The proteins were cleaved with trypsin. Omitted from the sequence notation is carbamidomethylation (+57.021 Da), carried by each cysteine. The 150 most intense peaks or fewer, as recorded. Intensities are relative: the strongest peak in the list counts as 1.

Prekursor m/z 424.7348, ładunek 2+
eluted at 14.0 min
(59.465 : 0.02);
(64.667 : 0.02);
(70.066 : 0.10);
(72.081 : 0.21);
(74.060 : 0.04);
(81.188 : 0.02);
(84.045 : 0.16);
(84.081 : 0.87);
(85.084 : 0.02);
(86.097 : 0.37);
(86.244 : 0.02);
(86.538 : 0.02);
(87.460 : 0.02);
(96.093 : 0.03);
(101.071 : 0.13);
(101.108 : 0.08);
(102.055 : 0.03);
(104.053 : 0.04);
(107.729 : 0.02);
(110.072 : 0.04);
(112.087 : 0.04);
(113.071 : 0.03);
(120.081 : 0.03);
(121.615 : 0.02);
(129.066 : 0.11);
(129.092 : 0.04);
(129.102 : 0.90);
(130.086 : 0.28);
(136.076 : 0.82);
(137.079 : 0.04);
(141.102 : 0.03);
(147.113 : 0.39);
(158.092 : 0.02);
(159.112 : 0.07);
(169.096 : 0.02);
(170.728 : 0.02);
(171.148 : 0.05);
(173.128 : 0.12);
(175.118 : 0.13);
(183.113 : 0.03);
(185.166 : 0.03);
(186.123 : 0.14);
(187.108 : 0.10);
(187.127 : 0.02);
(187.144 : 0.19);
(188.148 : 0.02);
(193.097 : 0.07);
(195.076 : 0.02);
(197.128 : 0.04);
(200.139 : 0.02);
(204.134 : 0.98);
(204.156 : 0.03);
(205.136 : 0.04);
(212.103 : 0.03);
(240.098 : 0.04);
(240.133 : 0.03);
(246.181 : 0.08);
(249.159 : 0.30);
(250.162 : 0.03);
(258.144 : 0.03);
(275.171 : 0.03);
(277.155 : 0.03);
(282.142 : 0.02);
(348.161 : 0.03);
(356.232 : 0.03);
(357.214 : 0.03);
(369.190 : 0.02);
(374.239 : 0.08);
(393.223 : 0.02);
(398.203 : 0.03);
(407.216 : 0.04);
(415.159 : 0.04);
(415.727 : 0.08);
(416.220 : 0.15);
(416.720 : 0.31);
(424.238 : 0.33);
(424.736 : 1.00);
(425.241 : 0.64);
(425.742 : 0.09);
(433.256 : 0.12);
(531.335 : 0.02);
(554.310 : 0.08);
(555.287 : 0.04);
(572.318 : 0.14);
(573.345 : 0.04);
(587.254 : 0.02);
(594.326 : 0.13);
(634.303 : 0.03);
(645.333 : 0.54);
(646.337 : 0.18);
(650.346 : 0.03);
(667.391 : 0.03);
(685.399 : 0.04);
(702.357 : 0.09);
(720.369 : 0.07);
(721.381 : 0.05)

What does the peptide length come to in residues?
Its length is 7 residues.

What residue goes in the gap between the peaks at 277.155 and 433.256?
The step is 156.101; arginine (R) has residue mass 156.101 and matches it.

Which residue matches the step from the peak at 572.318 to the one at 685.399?
The peaks are 113.081 apart, matching leucine or isoleucine (L/I) with residue mass 113.084.

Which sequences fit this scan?
YLRPDGK
ID confidence: high, 95%

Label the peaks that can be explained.
- 70.066: immonium P
- 84.081: immonium K-NH3
- 85.084: immonium K-NH3 isotope
- 86.097: immonium L/I
- 101.108: immonium K
- 112.087: immonium R-NH3
- 129.102: y1-H2O
- 130.086: y1-NH3
- 136.076: immonium Y
- 137.079: immonium Y isotope
- 147.113: y1
- 186.123: y2-H2O
- 187.108: y2-NH3
- 187.127: y2-H2O isotope
- 204.134: y2
- 205.136: y2 isotope
- 249.159: a2
- 250.162: a2 isotope
- 277.155: b2
- 369.190: int. RPD
- 398.203: y4-H2O
- 415.727: precursor-H2O++
- 424.736: precursor++
- 425.241: precursor++ isotope
- 425.742: precursor++ 2nd isotope
- 433.256: b3
- 554.310: y5-H2O
- 555.287: y5-NH3
- 572.318: y5
- 645.333: b5
- 646.337: b5 isotope
- 667.391: y6-H2O
- 685.399: y6
- 702.357: b6

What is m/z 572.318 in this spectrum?
That peak, m/z 572.318, is y5: the last 5 residues (RPDGK), charge 1+.